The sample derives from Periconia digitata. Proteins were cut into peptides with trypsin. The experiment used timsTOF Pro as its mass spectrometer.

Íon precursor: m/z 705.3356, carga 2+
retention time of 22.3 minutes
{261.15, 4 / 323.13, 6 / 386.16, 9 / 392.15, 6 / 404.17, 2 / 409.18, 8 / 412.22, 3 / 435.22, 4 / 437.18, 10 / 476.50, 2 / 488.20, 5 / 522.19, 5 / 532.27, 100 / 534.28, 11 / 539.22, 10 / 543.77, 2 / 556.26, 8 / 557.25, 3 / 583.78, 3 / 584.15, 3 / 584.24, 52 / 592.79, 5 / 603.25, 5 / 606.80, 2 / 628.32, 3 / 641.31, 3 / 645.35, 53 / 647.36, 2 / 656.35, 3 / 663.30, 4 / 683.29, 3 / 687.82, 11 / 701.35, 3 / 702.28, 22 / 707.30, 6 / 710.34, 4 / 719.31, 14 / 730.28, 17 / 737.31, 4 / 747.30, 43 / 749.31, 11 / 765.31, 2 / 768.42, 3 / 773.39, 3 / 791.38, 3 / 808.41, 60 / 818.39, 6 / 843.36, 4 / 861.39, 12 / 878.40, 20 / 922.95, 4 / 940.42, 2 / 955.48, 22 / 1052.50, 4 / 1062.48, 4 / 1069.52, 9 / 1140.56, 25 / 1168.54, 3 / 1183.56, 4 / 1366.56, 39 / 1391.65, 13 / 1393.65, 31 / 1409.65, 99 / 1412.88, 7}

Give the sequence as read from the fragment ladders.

The precursor ion at m/z 705.3356 carries charge 2+, so its neutral mass is 1408.657 Da.

y series, C-terminal residue first, counted from water plus a proton (19.018):
y2 261.15: +242.13 = perhaps E + L/I, or K + N (order unknown)
y4 435.22: +174.07 = tentatively S + S
y5 532.27: +97.05 = P
y6 645.35: +113.08 = L/I
y7 808.41: +163.06 = Y
y8 955.48: +147.07 = F
y9 1069.52: +114.04 = N
y10 1183.56: +114.04 = N
End of the y ladder to MH+: 226.10 = perhaps E + P (order unknown)

b series, N-terminal end first, starting from the mass of a proton (1.007):
b? 765.31: +764.30 = a gap, left open
b? 878.40: +113.09 = L/I
b? 1062.48: +184.08 = perhaps P + S (order unknown)
Between the last b ion and the whole peptide (MH+ - H2O): 329.17 = a gap, left open

Between the cleavages of b 1062.48 and y 435.22, by the precursor mass: 87.03 = S
Between the cleavages of b 1062.48 and y 261.15, by the precursor mass: 87.04 = S

Result: (226.10 Da)NNFYLPSS(242.13 Da), incomplete where a mass is shown. Mass does not tell L from I, so L stands for either.

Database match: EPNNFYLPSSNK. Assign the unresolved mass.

226.10: EP, 226.095 by calculation
242.13: NK, 242.138 by calculation
Total: 1408.662 Da calculated, 1408.657 Da from the precursor.

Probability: 0.99
Peak identities:
261.15,y2
323.13,b3-H2O
386.16,internal-PSSN
435.22,y4
437.18,b4-H2O
532.27,y5
539.22,internal-NNFY
583.78,y10-NH3++
584.24,b5-H2O
628.32,y6-NH3
645.35,y6
737.31,a6
747.30,b6-H2O
765.31,b6
791.38,y7-NH3
808.41,y7
878.40,b7
955.48,y8
1052.50,y9-NH3
1062.48,b9
1069.52,y9
1183.56,y10
1409.65,p